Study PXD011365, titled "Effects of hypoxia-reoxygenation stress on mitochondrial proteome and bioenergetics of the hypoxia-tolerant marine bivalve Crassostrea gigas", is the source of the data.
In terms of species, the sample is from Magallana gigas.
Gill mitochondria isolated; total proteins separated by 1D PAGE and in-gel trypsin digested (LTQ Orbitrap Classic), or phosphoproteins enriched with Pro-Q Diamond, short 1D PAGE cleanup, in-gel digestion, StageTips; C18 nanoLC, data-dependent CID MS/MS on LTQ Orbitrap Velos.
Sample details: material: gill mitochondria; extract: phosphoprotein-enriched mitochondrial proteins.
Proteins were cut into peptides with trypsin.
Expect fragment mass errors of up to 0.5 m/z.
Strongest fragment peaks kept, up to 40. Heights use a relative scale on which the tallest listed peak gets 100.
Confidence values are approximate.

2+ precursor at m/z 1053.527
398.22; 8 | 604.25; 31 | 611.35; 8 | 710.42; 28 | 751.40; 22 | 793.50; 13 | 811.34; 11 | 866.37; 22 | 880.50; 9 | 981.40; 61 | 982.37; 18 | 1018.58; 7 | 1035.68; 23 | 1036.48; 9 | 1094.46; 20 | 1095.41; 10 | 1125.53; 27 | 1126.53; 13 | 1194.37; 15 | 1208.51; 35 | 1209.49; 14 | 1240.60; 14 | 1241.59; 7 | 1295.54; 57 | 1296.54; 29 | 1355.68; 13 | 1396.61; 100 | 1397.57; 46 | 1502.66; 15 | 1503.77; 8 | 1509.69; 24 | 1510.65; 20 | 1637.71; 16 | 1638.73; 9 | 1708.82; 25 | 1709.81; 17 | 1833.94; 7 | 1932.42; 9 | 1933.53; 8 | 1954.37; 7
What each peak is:
- b5, 398.22
- y5, 604.25
- b8, 710.42
- y6, 751.40
- b9-H2O, 793.50
- b9, 811.34
- y7, 866.37
- b10-H2O, 880.50
- y8, 981.40
- y8 M+1, 982.37
- y9, 1094.46
- y9 M+1, 1095.41
- b12, 1125.53
- b12 M+1, 1126.53
- y10, 1208.51
- y10 M+1, 1209.49
- b13, 1240.60
- b13 M+1, 1241.59
- y11, 1295.54
- y11 M+1, 1296.54
- b14, 1355.68
- y12, 1396.61
- y12 M+1, 1397.57
- b15, 1502.66
- b15 M+1, 1503.77
- y13, 1509.69
- y13 M+1, 1510.65
- y14, 1637.71
- y14 M+1, 1638.73
- y15, 1708.82
- y15 M+1, 1709.81
Proposed peptide: VGAAVAQITSNIDDFSQDVR, very high
Mods: none
Molecular formula: C89H144N26O33
Intensity explained: 89%
Cleavages seen: 11 of 19
Neutral mass: 2105.039 Da